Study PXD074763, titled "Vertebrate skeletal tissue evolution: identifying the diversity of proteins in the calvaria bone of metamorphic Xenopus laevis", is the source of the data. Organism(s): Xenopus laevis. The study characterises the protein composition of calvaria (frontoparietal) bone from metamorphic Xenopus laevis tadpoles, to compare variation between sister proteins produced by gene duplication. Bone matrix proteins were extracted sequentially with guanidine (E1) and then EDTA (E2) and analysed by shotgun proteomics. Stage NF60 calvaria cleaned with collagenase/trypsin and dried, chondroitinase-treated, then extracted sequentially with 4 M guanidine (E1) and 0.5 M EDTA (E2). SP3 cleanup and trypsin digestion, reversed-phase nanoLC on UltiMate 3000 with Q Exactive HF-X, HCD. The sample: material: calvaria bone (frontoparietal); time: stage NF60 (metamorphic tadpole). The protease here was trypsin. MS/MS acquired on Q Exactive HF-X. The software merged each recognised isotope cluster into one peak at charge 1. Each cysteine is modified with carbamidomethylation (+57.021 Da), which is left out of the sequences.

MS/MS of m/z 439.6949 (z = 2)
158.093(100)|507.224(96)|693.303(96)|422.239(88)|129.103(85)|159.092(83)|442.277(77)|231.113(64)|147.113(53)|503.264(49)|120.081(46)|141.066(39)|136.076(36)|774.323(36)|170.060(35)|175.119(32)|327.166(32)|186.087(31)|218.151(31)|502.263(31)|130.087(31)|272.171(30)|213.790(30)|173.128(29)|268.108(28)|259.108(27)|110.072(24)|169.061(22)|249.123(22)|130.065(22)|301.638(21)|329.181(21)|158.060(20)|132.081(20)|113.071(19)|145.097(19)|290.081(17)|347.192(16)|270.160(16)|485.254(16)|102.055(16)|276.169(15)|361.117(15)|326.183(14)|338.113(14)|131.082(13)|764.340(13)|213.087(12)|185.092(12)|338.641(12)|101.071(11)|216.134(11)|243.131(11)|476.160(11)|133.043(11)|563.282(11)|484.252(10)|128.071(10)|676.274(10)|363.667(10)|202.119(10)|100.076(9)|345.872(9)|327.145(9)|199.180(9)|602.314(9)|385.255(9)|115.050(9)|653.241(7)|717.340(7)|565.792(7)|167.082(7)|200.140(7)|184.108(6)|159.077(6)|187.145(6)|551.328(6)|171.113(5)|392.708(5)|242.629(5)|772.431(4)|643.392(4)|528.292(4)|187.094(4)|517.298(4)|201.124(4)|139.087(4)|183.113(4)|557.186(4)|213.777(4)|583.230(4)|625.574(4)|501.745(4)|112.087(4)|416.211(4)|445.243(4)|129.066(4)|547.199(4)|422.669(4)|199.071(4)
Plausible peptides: {"NAWCEAK": "very high, 99%"}
Molecular formula: C37H55N11O12S
Calculated monoisotopic mass: 877.3752 Da
Precursor error: +0.0 ppm
Share of listed intensity explained: 37%
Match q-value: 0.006
Source protein: Neuroblastoma suppressor of tumorigenicity 1 (nbl1.S, A0A1L8FHM0)
Measured neutral mass: 877.375 Da
Fragment matches:
m/z 147.113: y1
m/z 218.151: y2
m/z 347.192: y3
m/z 507.224: y4
m/z 693.303: y5
m/z 764.340: y6
m/z 186.087: b2
m/z 129.103: y1-H2O
m/z 130.087: y1-NH3
m/z 200.140: y2-H2O
m/z 201.124: y2-NH3
m/z 329.181: y3-H2O
m/z 676.274: y5-NH3
m/z 338.641: y5-NH3 2+
m/z 169.061: b2-NH3
m/z 158.093: a2
m/z 361.117: int(CEA)
m/z 476.160: int(WCE)
m/z 547.199: int(AWCE)
m/z 102.055: Imm-E
m/z 133.043: Imm-C(cam)
m/z 159.092: Imm-W